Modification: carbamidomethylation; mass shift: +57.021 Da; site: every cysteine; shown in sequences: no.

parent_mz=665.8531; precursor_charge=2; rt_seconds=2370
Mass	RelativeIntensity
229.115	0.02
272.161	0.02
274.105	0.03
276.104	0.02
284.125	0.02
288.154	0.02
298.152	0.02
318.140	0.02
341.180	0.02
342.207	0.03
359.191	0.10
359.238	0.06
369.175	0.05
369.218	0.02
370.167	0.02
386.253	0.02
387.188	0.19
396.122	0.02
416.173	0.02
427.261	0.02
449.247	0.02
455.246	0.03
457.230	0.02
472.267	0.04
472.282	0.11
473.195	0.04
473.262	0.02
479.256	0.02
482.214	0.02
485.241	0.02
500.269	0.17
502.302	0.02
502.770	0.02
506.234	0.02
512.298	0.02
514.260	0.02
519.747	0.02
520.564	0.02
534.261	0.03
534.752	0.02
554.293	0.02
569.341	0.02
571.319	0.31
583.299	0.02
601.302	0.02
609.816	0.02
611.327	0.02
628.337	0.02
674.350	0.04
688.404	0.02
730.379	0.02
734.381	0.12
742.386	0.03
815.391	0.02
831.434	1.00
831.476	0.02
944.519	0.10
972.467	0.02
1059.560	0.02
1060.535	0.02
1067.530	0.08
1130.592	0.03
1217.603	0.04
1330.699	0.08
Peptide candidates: {"LSADLPYPDLAR": "99%"}
Mods: none | Monoisotopic mass: 1329.6929 Da | Bond coverage: 8 of 11 | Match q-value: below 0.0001 | Taxon: Caulobacter vibrioides | Order taken from the database: P8-D9, L10-R12
Matched peaks:
y7 831.434
y5 571.319
b4 387.188
b5 500.269
y6 734.381
a4 359.191
y8 944.519
precursor 1330.699
b10-H2O 1067.530
y3 359.238
b4-H2O 369.175
y11 1217.603
int SAD 274.105
y10 1130.592
b3 272.161
y5-NH3 554.293
b9 972.467

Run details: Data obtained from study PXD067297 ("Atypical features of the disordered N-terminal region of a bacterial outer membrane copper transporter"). Sample: Caulobacter vibrioides NA1000. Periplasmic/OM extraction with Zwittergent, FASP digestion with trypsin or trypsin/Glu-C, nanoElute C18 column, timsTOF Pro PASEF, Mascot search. Protease: trypsin. The data come from timsTOF Pro.